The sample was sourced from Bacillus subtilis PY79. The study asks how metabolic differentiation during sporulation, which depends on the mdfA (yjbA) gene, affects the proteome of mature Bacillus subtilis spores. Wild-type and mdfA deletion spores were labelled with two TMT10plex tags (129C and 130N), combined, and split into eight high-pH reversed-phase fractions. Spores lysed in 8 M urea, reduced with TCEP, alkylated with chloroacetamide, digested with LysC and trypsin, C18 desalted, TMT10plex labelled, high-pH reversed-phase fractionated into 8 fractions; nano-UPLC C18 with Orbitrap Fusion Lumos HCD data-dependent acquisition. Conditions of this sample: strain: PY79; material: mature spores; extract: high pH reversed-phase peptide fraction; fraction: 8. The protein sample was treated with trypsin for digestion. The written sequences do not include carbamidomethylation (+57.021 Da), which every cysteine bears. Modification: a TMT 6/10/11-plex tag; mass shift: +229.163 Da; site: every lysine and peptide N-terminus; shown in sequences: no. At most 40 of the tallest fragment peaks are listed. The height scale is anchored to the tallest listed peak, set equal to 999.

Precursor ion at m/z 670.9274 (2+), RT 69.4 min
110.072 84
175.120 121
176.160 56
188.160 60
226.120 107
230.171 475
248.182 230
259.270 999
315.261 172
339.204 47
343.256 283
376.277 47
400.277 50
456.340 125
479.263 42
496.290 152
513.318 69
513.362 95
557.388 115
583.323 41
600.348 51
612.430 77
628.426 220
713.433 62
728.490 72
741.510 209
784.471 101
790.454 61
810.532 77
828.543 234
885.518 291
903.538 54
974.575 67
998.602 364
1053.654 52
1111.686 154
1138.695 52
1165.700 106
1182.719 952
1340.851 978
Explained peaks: 175.120 y1, 513.318 y4, 600.348 y5, 713.433 y6, 784.471 y7, 885.518 y8, 998.602 y9, 343.256 b1, 456.340 b2, 557.388 b3, 628.426 b4, 741.510 b5, 828.543 b6, 1053.654 b8, 496.290 y4-17, 583.323 y5-17, 810.532 b6-18, 315.261 a1, 1340.851 precursor, 339.204 int(PQI), 230.171 whole tag
Candidates, best first:
  LITALSPQIR: very high, 99%
Modified residues: only the fixed ones
Calculated mass: 1339.8390 Da
Share of listed intensity explained: 56%
Cleavages seen: 8 of 9
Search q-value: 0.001
Protein match: Uncharacterized protein YhcM (yhcM, P54597)
Residues: 21-30
Organism: Bacillus subtilis
Order taken from the database: P7-Q8